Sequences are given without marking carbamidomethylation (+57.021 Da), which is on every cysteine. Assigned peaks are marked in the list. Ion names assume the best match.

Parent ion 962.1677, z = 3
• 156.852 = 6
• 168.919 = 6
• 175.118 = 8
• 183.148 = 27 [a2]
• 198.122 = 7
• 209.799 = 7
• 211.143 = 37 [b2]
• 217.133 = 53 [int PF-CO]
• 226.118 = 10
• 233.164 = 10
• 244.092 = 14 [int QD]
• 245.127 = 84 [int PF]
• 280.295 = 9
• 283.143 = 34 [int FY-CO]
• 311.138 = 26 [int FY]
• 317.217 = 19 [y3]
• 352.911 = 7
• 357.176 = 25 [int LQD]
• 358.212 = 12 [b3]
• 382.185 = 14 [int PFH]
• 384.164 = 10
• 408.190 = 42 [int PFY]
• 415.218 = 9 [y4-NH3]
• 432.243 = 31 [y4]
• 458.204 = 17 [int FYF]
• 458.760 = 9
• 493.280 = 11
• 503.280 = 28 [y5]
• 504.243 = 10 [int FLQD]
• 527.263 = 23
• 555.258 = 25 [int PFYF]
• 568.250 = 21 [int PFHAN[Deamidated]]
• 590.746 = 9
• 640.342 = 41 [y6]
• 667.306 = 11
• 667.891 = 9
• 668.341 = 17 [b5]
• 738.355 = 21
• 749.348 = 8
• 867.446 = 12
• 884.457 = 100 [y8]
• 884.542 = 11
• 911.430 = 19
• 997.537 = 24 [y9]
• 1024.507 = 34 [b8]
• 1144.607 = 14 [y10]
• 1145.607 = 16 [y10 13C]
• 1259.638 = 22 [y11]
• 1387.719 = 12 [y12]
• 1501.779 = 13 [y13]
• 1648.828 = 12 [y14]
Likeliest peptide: IPFYFLQDIVFNKDFLPFHAN[Deamidated]GLK
Reliability: 0.98
Competing matches: none found
PTMs: deamidation on N21
Elemental formula: C143H202N30O34
Explained intensity: 79%
Order not shown by the fragments: I1-P2, Y4-F5, L6-D8, I9-V10, P17-F18, G22-K24

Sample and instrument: The sample is from Flavobacterium johnsoniae UW101. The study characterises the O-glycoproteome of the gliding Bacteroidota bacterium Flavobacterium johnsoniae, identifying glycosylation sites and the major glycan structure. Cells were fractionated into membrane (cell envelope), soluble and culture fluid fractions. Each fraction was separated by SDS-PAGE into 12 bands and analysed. Sample conditions: strain: UW101; material: soluble fraction; extract: SDS-PAGE gel bands, trypsin digest. Cleavage enzyme: trypsin. For these measurements the instrument was Orbitrap Fusion Lumos.